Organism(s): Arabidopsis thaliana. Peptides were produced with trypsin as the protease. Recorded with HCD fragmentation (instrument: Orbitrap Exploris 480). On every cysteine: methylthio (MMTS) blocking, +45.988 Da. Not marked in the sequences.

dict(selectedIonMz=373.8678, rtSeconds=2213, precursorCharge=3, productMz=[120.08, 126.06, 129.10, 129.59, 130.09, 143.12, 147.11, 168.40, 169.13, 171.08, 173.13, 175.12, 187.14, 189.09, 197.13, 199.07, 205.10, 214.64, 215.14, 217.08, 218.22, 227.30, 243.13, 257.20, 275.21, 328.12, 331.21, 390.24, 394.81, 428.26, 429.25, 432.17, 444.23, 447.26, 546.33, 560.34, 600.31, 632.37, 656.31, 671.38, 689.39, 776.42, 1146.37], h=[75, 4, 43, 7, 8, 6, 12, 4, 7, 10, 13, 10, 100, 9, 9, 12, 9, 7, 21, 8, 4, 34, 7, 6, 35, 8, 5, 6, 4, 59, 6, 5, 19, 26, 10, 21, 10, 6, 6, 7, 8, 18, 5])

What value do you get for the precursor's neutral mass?
The expression (m/z − 1.00728) × 3 evaluates to 1118.582 Da.

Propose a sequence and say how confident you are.
TLESELGDKK
Match confidence: 99%

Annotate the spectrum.
  129.10 y1-18
  129.59 y2-17(2+)
  130.09 y1-17
  147.11 y1
  187.14 a2
  189.09 internal ES-28
  197.13 b2-18
  199.07 internal ES-18
  215.14 b2
  217.08 internal ES
  243.13 internal LE
  257.20 y2-18
  275.21 y2
  390.24 y3
  429.25 y4-18
  444.23 y8-18(2+)
  447.26 y4
  560.34 y5
  671.38 y6-18
  689.39 y6
  776.42 y7

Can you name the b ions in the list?
b2.

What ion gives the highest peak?
m/z: 187.14 | Ion: a2 | Description: the first 2 residues (TL), charge 1+, minus CO

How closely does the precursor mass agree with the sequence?
Calc. m/z 373.8679, error -0.3 ppm.

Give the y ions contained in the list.
y1, y2, y3, y4, y5, y6 and y7.